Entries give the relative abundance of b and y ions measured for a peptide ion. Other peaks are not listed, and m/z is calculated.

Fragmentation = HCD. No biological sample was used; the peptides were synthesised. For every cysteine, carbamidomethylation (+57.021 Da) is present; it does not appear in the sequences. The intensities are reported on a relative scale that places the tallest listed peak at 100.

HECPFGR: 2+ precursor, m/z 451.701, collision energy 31
175.119 | 50 y1
232.140 | 3 y2
238.634 | 1 y4(2+)
267.109 | 58 b2
336.134 | 1 b5(2+)
379.209 | 2 y3
427.139 | 9 b3
476.262 | 45 y4
524.192 | 1 b4
636.292 | 100 y5
671.261 | 3 b5
728.282 | 2 b6
765.335 | 93 y6

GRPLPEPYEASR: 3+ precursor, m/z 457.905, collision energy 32
175.119 | 67 y1
214.130 | 11 b2
261.163 | 80 b5(2+)
262.151 | 12 y2
311.183 | 9 b3
313.151 | 6 y5(2+)
325.685 | 10 b6(2+)
333.188 | 32 y3
361.677 | 71 y6(2+)
374.211 | 14 b7(2+)
424.267 | 100 b4
455.743 | 1 b8(2+)
462.231 | 80 y4
474.725 | 1 y8(2+)
521.319 | 5 b5
555.783 | 7 b10(2+)
579.793 | 3 y10(2+)
599.299 | 1 b11(2+)
625.294 | 57 y5
650.362 | 84 b6
722.347 | 88 y6
851.389 | 5 y7
1110.558 | 1 b10

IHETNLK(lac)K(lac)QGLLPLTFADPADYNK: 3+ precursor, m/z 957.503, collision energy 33
147.113 | 5 y1
251.150 | 10 b2
261.156 | 7 y2
380.193 | 6 b3
424.219 | 13 y3
454.745 | 1 b7(2+)
481.241 | 2 b4
520.738 | 1 y9(2+)
539.246 | 7 y4
554.803 | 4 b8(2+)
595.283 | 11 b5
610.283 | 2 y5
618.833 | 2 b9(2+)
647.344 | 35 b10(2+)
676.330 | 7 y12(2+)
703.886 | 4 b11(2+)
707.336 | 100 y6
732.872 | 2 y13(2+)
760.428 | 1 b12(2+)
808.954 | 1 b13(2+)
822.363 | 16 y7
893.400 | 15 y8
908.484 | 37 b7
1040.468 | 18 y9
1108.600 | 21 b8
1138.612 | 1 y19(2+)
1141.516 | 23 y10
1236.658 | 11 b9
1254.600 | 7 y11
1293.680 | 23 b10
1351.653 | 62 y12
1406.764 | 22 b11
1464.737 | 5 y13
1519.848 | 16 b12
1634.842 | 1 y15

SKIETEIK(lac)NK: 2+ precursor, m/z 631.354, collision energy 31
147.113 | 21 y1
216.134 | 100 b2
261.156 | 20 y2
329.218 | 44 b3
352.203 | 2 y5(2+)
458.261 | 14 b4
461.272 | 24 y3
467.248 | 1 y7(2+)
558.301 | 6 b9(2+)
559.309 | 5 b5
574.356 | 16 y4
587.838 | 9 y9(2+)
703.398 | 10 y5
801.435 | 8 b7
804.446 | 38 y6
933.489 | 71 y7
1001.551 | 7 b8
1046.573 | 88 y8
1115.594 | 5 b9

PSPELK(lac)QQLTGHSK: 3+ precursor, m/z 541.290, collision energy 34
147.113 | 19 y1
185.092 | 52 b2
234.145 | 27 y2
265.140 | 5 y5(2+)
282.145 | 2 b3
362.697 | 13 b6(2+)
371.204 | 21 y3
411.187 | 40 b4
426.727 | 4 b7(2+)
428.225 | 38 y4
490.756 | 3 b8(2+)
524.271 | 45 b5
529.273 | 100 y5
549.799 | 8 y9(2+)
597.822 | 4 b10(2+)
606.341 | 5 y10(2+)
642.357 | 73 y6
670.862 | 4 y11(2+)
719.388 | 32 y12(2+)
724.388 | 33 b6
762.904 | 10 y13(2+)
770.416 | 41 y7
852.446 | 8 b7
898.474 | 31 y8
980.505 | 5 b8
1098.590 | 20 y9
1194.636 | 4 b10
1211.674 | 14 y10
1340.717 | 6 y11

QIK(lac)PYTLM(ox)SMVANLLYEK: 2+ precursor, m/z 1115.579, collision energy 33
147.113 | 29 y1
242.150 | 45 b2
276.155 | 23 y2
439.219 | 70 y3
442.266 | 100 b3
552.303 | 29 y4
665.387 | 15 y5
779.430 | 20 y6
850.467 | 46 y7
894.949 | 9 y15(2+)
949.535 | 22 y8
1080.576 | 13 y9
1150.581 | 8 b9
1167.608 | 27 y10
1314.643 | 17 y11
1528.775 | 9 y13
1788.891 | 11 y15

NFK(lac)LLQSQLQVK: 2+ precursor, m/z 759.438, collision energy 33
147.113 | 10 y1
246.181 | 12 y2
262.119 | 11 b2
374.240 | 14 y3
452.250 | 2 b7(2+)
462.235 | 100 b3
487.324 | 19 y4
575.319 | 10 b4
615.382 | 7 y5
628.882 | 1 y10(2+)
688.403 | 4 b5
702.414 | 36 y6
702.417 | 36 y11(2+)
816.461 | 1 b6
830.473 | 29 y7
943.557 | 64 y8
1031.552 | 1 b8
1056.641 | 53 y9
1256.757 | 21 y10

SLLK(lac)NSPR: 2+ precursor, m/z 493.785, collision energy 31
175.119 | 46 y1
201.123 | 67 b2
237.127 | 2 y4(2+)
272.172 | 16 y2
314.207 | 18 b3
314.687 | 3 b5(2+)
337.185 | 9 y5(2+)
359.204 | 18 y3
393.727 | 36 y6(2+)
450.269 | 5 y7(2+)
473.247 | 76 y4
514.324 | 2 b4
628.366 | 6 b5
673.363 | 76 y5
786.447 | 100 y6
899.531 | 1 y7

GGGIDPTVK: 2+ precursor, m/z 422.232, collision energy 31
115.050 | 31 b2
147.113 | 51 y1
172.072 | 18 b3
222.644 | 1 y4(2+)
246.181 | 14 y2
280.158 | 15 y5(2+)
285.156 | 9 b4
336.700 | 10 y6(2+)
347.229 | 7 y3
365.211 | 5 y7(2+)
393.721 | 1 y8(2+)
444.282 | 100 y4
559.309 | 96 y5
598.283 | 1 b7
672.393 | 11 y6
697.352 | 3 b8
729.414 | 26 y7
786.436 | 1 y8

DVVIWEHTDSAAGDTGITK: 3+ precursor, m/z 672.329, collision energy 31
147.113 | 98 y1
215.103 | 100 b2
248.160 | 32 y2
260.160 | 2 y5(2+)
314.171 | 98 b3
361.245 | 9 y3
417.222 | 25 y9(2+)
418.266 | 49 y4
427.255 | 11 b4
490.745 | 12 b8(2+)
519.314 | 19 y5
548.259 | 11 b9(2+)
568.775 | 3 y12(2+)
613.334 | 1 b5
627.293 | 17 b11(2+)
634.341 | 28 y6
637.305 | 45 y13(2+)
691.362 | 47 y7
701.826 | 8 y14(2+)
762.399 | 20 y8
794.866 | 19 y15(2+)
799.360 | 1 b15(2+)
851.408 | 5 y16(2+)
879.436 | 4 b7
900.942 | 17 y17(2+)
920.468 | 11 y10
1035.495 | 6 y11
1136.543 | 16 y12
1273.602 | 6 y13
1402.645 | 6 y14

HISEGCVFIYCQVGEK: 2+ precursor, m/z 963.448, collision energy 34
147.113 | 36 y1
251.150 | 100 b2
333.177 | 39 y3
432.245 | 29 y4
465.711 | 11 b8(2+)
560.304 | 13 y5
684.277 | 11 b6
720.334 | 32 y6
783.345 | 16 b7
883.398 | 50 y7
930.414 | 42 b8
996.482 | 16 y8
1043.498 | 20 b9
1143.550 | 34 y9
1206.561 | 13 b10
1242.619 | 14 y10
1459.671 | 14 y12
1494.650 | 13 b12
1675.745 | 40 y14

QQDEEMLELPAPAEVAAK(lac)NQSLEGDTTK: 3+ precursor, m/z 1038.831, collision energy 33
147.113 | 44 y1
349.208 | 39 y3
464.235 | 22 y4
521.257 | 94 y5
650.299 | 55 y6
763.383 | 35 y7
850.415 | 76 y8
978.474 | 23 y9
1003.404 | 61 b8
1092.517 | 100 y10
1116.488 | 63 b9
1292.633 | 55 y11
1363.670 | 82 y12
1434.707 | 82 y13
1533.776 | 31 y14